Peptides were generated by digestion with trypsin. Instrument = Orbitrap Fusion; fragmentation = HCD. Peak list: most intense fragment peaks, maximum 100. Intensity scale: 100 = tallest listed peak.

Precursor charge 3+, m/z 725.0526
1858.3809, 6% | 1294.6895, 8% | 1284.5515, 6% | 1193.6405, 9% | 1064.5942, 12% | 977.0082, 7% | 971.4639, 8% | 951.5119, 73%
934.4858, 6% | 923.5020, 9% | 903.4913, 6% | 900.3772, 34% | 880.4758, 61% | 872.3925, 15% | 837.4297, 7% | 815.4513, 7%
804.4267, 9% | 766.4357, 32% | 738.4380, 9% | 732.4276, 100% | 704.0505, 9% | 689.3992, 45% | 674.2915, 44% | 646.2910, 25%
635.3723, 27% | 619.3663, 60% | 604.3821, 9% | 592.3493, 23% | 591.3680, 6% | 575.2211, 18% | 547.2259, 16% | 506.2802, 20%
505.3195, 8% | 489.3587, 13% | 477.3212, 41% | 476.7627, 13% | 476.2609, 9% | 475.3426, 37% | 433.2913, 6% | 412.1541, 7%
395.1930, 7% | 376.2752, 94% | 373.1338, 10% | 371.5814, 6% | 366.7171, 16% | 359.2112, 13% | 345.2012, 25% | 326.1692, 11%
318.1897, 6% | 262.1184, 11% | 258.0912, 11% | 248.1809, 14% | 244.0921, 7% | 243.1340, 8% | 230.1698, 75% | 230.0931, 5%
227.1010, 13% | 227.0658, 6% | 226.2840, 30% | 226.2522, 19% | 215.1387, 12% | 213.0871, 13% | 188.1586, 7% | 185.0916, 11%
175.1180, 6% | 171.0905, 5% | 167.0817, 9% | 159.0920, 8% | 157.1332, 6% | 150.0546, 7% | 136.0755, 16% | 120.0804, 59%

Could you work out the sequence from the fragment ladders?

The precursor at m/z 725.0526, charge 3+, has a neutral mass of 2172.136 Da.

The y series is read from the C-terminus and starts from water plus a proton (19.018):
y1 376.2752: +357.2574 = K(+229.16)
y2 475.3426: +99.0674 = V
y3 635.3723: +160.0297 = C(+57.02)
y4 732.4276: +97.0553 = P
Gap between the last y ion and the whole peptide (MH+): 1440.72 = an unassigned stretch

b series from the N-terminal end, starting value H+ (1.007):
b1 359.2112: +358.2039 = E with the terminal +229.16
b2 506.2802: +147.0690 = F
b3 619.3663: +113.0861 = L/I
b4 766.4357: +147.0694 = F
b5 880.4758: +114.0401 = N
b6 951.5119: +71.0361 = A
b7 1064.5942: +113.0823 = L/I
b8 1193.6405: +129.0463 = E
b9 1294.6895: +101.0490 = T

Across the two ladders, b 1294.6895 to the complement of y 732.4276: 147.03 = M(+15.99)

Peptide: [TMT6plex]-EFLFNAIETM[Oxidation]PC[Carbamidomethyl]VK[TMT6plex] | calculated mass: 2172.136 Da. The ladders do not distinguish L from I.

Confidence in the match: 0.99
What each peak is: y4 at 732.4276, y1 at 376.2752, intact tag at 230.1698, b6 at 951.5119, b5 at 880.4758, b3 at 619.3663, F immonium at 120.0804, y2 at 475.3426, b4 at 766.4357, y3 at 635.3723, b2 at 506.2802, y4++ at 366.7171, b1 at 359.2112, b7 at 1064.5942, internal IE-CO at 215.1387, internal FN at 262.1184, internal PC[Carbamidomethyl] at 258.0912, b8 at 1193.6405, a4 at 738.4380, internal IE at 243.1340, b9 at 1294.6895, y3++ at 318.1897, b6-NH3 at 934.4858, a3 at 591.3680, internal PC[Carbamidomethyl]-CO at 230.0931